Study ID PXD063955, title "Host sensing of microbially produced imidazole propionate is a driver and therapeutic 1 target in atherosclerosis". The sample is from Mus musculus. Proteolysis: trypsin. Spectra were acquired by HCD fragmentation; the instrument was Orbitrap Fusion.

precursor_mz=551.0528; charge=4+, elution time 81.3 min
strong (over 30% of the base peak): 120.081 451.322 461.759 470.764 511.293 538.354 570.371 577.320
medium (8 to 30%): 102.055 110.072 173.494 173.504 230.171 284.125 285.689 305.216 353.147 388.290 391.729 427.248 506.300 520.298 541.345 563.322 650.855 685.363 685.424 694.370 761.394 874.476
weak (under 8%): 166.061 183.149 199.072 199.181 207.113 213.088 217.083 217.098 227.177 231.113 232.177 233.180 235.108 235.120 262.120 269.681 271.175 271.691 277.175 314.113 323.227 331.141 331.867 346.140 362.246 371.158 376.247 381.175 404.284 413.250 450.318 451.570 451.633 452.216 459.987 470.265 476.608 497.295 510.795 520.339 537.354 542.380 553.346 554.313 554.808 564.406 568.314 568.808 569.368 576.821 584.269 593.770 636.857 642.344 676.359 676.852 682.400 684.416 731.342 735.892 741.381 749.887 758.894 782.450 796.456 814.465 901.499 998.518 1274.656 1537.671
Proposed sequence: (+304.21)-KHPDASVNFSEFSK(+304.21) [about even]; K(+304.21)HPDASVNFSEFSK(+304.21) [about even]
Precursor neutral mass: 2200.182 Da
Assignments (top candidate):
- 451.322: y1
- 538.354: y2
- 269.681: y2(2+)
- 685.424: y3
- 814.465: y4
- 901.499: y5
- 570.371: b2
- 285.689: b2(2+)
- 782.450: b4
- 391.729: b4(2+)
- 427.248: b5(2+)
- 470.764: b6(2+)
- 520.298: b7(2+)
- 577.320: b8(2+)
- 650.855: b9(2+)
- 694.370: b10(2+)
- 758.894: b11(2+)
- 520.339: y2-18
- 796.456: y4-18
- 553.346: b2-17
- 277.175: b2-17(2+)
- 461.759: b6-18(2+)
- 511.293: b7-18(2+)
- 568.314: b8-18(2+)
- 568.808: b8-17(2+)
- 642.344: b9-17(2+)
- 685.363: b10-18(2+)
- 749.887: b11-18(2+)
- 542.380: a2
- 199.072: internal SE-18
- 207.113: internal FS-28
- 213.088: internal PD
- 217.083: internal SE
- 217.098: internal FS-18
- 235.108: internal FS
- 235.120: internal HP
- 262.120: internal NF
- 284.125: internal PDA
- 371.158: internal PDAS
- 584.269: internal PDASVN
- 102.055: imm(E)
- 110.072: imm(H)
- 120.081: imm(F)
- 305.216: cleaved tag